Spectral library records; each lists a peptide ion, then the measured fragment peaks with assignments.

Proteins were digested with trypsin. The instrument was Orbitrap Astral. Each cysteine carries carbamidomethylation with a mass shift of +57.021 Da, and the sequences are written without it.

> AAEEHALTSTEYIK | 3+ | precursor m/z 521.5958
954.5132;792 y8
841.4271;771 y7
826.3552;607
746.3671;1849 y13^2
740.3821;603 y6
739.4443;1620
722.3745;917 y6-H2O
712.3149;827
711.3496;1152 y12^2 13C
710.8510;1121 y12^2
702.3475;837 y12-H2O^2 13C
701.8446;728 y12-H2O^2
653.3466;969 y5
652.3768;659
642.3939;872
584.2570;659
581.8084;778 y10^2
552.3044;656 y4
541.3444;1917
538.2247;1048 b5
510.2308;710 a5
495.2497;623
486.2444;671
484.3239;1052
467.1884;636 internal AEEH
417.0332;4607
416.0363;776
415.0357;708
401.2154;585
380.1671;731
370.2264;1046
361.0246;709
346.9736;721
343.0149;1213
342.0163;846
328.9632;1292
326.9654;920
302.0573;599
301.0584;4126
299.0610;2598
284.0469;2045
283.0476;10000
281.0509;7412
244.1655;613
225.0599;637
224.0652;664
223.0647;1667
221.0839;1390
178.0531;847
175.1186;708
151.0415;1300
150.0445;1205
149.0448;3877
148.0648;765
147.1126;1609 y1
147.0654;3145
143.0812;1757 b2
136.0755;2227 imm. Y
130.0862;780 y1-NH3
129.1018;1230 y1-H2O
120.0805;981
115.0863;3047 a2
110.0712;991 imm. H
Match confidence: confident